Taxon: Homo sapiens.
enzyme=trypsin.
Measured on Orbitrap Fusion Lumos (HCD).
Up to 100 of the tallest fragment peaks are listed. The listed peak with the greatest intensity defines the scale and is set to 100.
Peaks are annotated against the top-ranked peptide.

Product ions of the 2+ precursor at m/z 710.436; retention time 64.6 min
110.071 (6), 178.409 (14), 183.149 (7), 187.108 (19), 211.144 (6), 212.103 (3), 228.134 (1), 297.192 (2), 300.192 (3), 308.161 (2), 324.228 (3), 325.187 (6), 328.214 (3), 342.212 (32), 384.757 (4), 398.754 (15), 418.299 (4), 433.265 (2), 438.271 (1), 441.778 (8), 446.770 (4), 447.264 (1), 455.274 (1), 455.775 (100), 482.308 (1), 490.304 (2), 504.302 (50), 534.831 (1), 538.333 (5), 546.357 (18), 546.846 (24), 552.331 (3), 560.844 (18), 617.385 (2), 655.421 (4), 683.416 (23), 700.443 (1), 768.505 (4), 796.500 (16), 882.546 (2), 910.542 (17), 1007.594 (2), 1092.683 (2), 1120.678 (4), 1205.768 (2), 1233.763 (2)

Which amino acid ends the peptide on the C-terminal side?
A, that is, alanine.

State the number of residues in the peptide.
Residues: 10.

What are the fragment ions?
187.108 [y2 +PA], 300.192 [y3 +L], 418.299 [b1 +[TMTpro]-L], 546.357 [b2 +Q], 683.416 [b3 +H], 796.500 [b4 +I], 910.542 [b5 +N], 455.775 [b5 2+], 1007.594 [b6 +P], 504.302 [b6 2+], 1120.678 [b7 +L], 560.844 [b7 2+], 1233.763 [b8 +L], 617.385 [b8 2+], 446.770 [b5-H2O 2+], 447.264 [b5-NH3 2+], 552.331 [b7-NH3 2+], 655.421 [a3], 768.505 [a4], 882.546 [a5], 1092.683 [a7], 1205.768 [a8], 183.149 [internal PL-CO], 211.144 [internal PL], 212.103 [internal NP], 228.134 [internal IN], 324.228 [internal PLL], 325.187 [internal INP], 438.271 [internal INPL], 110.071 [imm. H]

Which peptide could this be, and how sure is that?
- [TMTpro]-LQHINPLLPA, 99%